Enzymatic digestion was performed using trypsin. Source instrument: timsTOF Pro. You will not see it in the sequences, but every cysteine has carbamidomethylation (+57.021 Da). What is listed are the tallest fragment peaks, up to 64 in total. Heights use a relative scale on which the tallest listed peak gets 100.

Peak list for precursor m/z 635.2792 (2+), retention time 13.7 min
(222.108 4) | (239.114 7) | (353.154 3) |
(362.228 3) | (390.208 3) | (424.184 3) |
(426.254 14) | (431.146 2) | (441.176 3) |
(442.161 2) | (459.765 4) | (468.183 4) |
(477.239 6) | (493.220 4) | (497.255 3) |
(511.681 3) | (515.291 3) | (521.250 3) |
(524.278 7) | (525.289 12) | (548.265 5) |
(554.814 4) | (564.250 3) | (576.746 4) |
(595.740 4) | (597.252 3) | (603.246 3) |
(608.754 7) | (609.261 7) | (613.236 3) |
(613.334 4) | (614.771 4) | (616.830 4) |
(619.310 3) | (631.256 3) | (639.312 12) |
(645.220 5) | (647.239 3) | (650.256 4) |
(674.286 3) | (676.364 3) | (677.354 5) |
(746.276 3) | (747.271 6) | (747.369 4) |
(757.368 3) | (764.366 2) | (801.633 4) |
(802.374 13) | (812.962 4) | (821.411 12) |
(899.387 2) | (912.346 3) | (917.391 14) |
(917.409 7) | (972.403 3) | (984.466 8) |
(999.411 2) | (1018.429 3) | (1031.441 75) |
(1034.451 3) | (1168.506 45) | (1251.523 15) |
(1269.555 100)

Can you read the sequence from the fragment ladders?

Precursor m/z 635.2792, charge 2+, neutral mass 1268.544 Da.

Take water plus a proton (19.018) as the start and read the y series from the C-terminus:
y 524.278: +505.260 = a gap of unknown composition
y 639.312: +115.034 = D
y 802.374: +163.062 = Y
y 917.391: +115.017 = D
y 1031.441: +114.050 = N
y 1168.506: +137.065 = H
Step from the final y ion to the whole peptide (MH+): 101.05 = T

From the N-terminus, the b series, with one proton (1.007) as its origin:
b2 239.114: +238.107 = perhaps H + T (order unknown)
b3 353.154: +114.040 = N
b4 468.183: +115.029 = D
b5 631.256: +163.073 = Y
b6 746.276: +115.020 = D
Mass difference, last b ion to MH+ minus H2O: 505.26 = a gap of unknown composition

That gives THNDYD[505.260]; these steps do not settle the rest.

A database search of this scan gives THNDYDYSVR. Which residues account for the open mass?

505.260 Da is YSVR, whose residues add up to 505.265.
Its calculated mass is 1268.542 Da, and the precursor gives 1268.544.

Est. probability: 0.99
Fragment matches:
1269.555  p
1031.441  y8
1168.506  y9
917.391  y7
802.374  y6
639.312  y5
524.278  y4
239.114  b2
468.183  b4
353.154  b3
631.256  b5
613.236  b5-H2O
746.276  b6
442.161  int. YDY
899.387  y7-H2O